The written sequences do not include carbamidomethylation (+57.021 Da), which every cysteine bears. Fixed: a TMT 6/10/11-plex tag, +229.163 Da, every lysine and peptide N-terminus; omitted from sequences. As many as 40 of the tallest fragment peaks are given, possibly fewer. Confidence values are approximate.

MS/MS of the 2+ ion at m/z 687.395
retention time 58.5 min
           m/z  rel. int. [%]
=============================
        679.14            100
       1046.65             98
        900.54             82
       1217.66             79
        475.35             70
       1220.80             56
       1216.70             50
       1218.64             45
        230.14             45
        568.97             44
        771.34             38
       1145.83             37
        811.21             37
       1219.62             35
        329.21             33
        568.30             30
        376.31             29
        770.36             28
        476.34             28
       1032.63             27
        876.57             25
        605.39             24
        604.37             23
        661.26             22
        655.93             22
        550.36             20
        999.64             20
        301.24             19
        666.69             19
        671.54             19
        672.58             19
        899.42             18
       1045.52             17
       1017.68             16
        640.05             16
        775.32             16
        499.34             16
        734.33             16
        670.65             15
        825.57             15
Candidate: VFQGYSSK
How sure: 98%
Alternatives: n/a
Modified residues: only the fixed ones | Formula: C58[13C]8H102N12[15N]2O17 | Share of listed intensity explained: 16% | Source protein: Choline transporter-like protein 4 (SLC44A4, Q53GD3) | Position in protein: 425-432 | Organism: Homo sapiens | Order not shown by the fragments: none
Marked peaks: y1 (376.31); y3 (550.36); y5 (770.36); y7 (1045.52); b1 (329.21); b2 (476.34); b3 (604.37); b4 (661.26); a1 (301.24)

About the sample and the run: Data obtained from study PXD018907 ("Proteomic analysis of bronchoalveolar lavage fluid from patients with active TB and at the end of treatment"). The material is from Homo sapiens. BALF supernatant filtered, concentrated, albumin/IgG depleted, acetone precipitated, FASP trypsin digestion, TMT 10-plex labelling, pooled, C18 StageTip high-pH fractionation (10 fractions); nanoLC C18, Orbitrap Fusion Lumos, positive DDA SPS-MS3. For digestion, trypsin was used. The instrument was Orbitrap Fusion Lumos, and the fragmentation method was CID. MS2 resolution: low (0.5 m/z tolerance).